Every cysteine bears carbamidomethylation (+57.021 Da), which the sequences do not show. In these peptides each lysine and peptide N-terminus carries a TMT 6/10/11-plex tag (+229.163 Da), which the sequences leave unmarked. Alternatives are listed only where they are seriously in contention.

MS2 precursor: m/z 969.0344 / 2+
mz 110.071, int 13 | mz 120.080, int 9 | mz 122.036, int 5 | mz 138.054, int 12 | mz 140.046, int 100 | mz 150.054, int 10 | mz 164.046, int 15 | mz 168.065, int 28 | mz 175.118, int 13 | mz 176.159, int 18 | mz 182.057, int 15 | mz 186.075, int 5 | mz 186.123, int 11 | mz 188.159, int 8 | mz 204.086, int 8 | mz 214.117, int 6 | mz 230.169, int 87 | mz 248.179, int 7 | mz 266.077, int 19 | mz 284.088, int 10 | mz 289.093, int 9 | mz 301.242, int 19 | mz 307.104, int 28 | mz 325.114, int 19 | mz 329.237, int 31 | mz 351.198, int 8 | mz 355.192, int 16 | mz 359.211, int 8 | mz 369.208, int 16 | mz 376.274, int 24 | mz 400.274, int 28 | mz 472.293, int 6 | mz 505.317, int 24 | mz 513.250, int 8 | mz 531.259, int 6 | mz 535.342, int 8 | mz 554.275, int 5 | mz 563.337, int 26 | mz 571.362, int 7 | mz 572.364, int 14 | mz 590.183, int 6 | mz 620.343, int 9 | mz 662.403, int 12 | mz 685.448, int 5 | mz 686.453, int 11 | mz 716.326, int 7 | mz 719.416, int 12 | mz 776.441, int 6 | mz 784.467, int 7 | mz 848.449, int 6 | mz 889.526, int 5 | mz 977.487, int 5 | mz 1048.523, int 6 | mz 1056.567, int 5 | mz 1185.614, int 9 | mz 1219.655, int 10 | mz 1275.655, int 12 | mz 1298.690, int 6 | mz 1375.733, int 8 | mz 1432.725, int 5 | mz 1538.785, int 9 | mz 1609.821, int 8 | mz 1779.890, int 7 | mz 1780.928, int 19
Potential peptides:
#1 VAYVGGLAEEVDEK	0.99
PTMs: only the fixed ones
Molecular formula: C81[13C]8H143N17[15N]2O28
Mass error: -0.9 ppm
Protein: Peptidyl-prolyl cis-trans isomerase E (NEMVEDRAFT_v1g168774, A7SBW4)
Protein positions: 6-19
Order not fixed by the main ion series: E10-V11
Labelled peaks: 214.12 -> int(VGG), 230.17 -> tag ion, 301.24 -> a1, 329.24 -> b1, 376.27 -> y1, 400.27 -> b2, 505.32 -> y2, 535.34 -> a3, 563.34 -> b3, 620.34 -> y3, 662.40 -> b4, 719.42 -> b5, 776.44 -> b6, 848.45 -> y5, 889.53 -> b7, 977.49 -> y6, 1048.52 -> y7, 1275.66 -> y10, 1432.73 -> b12

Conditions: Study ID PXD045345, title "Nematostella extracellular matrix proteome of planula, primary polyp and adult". The sample was prepared from Nematostella vectensis. The sample: material: decellularized mesoglea (extracellular matrix). The sample was digested using trypsin. Tandem mass spectra were obtained on Q Exactive.